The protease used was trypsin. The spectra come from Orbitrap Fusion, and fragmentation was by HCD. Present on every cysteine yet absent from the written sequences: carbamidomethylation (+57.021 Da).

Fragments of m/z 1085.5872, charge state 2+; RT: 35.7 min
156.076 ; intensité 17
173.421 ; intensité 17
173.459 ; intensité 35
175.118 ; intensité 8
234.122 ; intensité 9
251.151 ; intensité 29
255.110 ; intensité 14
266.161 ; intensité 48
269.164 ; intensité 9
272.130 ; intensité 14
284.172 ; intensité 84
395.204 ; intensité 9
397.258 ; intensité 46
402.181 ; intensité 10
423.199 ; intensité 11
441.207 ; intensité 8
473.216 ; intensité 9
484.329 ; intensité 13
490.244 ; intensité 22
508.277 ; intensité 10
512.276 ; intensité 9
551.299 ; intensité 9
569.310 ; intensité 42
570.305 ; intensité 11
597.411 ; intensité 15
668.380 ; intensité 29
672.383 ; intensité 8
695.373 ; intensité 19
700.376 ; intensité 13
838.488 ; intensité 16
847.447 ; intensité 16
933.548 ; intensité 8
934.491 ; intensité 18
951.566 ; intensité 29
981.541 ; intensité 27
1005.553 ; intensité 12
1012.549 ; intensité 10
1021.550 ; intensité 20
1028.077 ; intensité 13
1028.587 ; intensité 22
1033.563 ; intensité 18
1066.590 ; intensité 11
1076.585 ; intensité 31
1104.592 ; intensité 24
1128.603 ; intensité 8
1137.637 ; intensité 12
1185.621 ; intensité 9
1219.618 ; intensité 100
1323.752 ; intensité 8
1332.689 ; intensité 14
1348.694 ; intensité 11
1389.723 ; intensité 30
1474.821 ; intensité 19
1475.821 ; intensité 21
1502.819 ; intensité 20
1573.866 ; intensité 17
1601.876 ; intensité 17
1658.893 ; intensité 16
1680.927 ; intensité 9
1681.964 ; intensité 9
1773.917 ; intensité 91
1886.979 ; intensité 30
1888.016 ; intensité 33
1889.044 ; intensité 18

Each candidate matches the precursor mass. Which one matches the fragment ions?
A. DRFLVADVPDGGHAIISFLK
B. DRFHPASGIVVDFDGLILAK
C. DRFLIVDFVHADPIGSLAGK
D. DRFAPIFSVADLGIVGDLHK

D
How many b and y ions does each candidate match? 2 for A, 2 for B, 2 for C and 28 for D.

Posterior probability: 0.99
What each peak is:
251.151	int LH
255.110	b2-NH3+
266.161	y2-H2O+
284.172	y2+
397.258	y3+
402.181	b3-NH3+
423.199	int GDLH
473.216	b4-NH3+
490.244	b4+
512.276	y4+
551.299	y5-H2O+
569.310	y5+
668.380	y6+
672.383	a6+
695.373	b13++
700.376	b6+
838.488	y8+
847.447	b7+
933.548	y9-H2O+
934.491	b8+
951.566	y9+
1005.553	a9+
1012.549	b19++
1028.077	y19++
1028.587	y19++ iso1
1033.563	b9+
1066.590	y10+
1076.585	prec-H2O++
1104.592	b10+
1137.637	y11+
1219.618	b11+
1323.752	y13+
1332.689	b12+
1389.723	b13+
1474.821	a14+
1475.821	a14+ iso1
1502.819	b14+
1601.876	b15+
1658.893	b16+
1680.927	y16+
1773.917	b17+
1886.979	b18+